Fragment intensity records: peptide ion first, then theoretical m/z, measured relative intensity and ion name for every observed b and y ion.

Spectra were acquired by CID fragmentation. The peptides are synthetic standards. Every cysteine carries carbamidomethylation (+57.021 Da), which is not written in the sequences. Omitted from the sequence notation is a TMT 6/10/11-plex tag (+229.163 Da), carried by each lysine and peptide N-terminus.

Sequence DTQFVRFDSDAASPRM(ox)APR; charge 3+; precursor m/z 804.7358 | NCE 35
345.197	133	b1
446.245	67	b2
486.756	999	y9++
587.785	333	y11++
619.822	599	b8++
663.338	133	b9++
720.852	466	b10++
721.372	399	b4
756.370	67	b11++
972.504	133	y9
1034.505	67	y18++
1035.499	133	b16++
1087.531	67	y10
1119.544	133	b18++
1238.637	266	b8
1440.696	466	b10

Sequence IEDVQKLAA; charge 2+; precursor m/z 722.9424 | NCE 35
343.254	90	b1
472.297	130	b2
586.358	490	b6++
587.324	729	b3
631.434	90	y4
642.900	839	b7++
678.419	999	b8++
686.392	80	b4
759.493	90	y5
814.451	70	b5
858.561	519	y6
973.588	140	y7
1102.631	160	y8

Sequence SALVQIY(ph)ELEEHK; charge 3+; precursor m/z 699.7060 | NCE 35
257.171	200	y2++
317.202	40	b1
321.692	130	y3++
376.276	999	y1
386.214	120	y4++
388.239	70	b2
442.756	220	y5++
501.323	340	b3
507.277	100	y6++
513.335	899	y2
600.392	609	b4
628.792	190	y7++
642.377	509	y3
685.334	809	y8++
728.450	749	b5
749.363	40	y9++
771.420	400	y4
798.897	100	y10++
841.534	450	b6
855.439	100	y11++
861.421	460	b12++
884.504	170	y5
890.958	90	y12++
1013.547	70	y6
1084.564	150	b7
1213.607	320	b8
1256.576	40	y7
1326.691	90	b9
1369.660	20	y8
1455.733	110	b10
1584.776	120	b11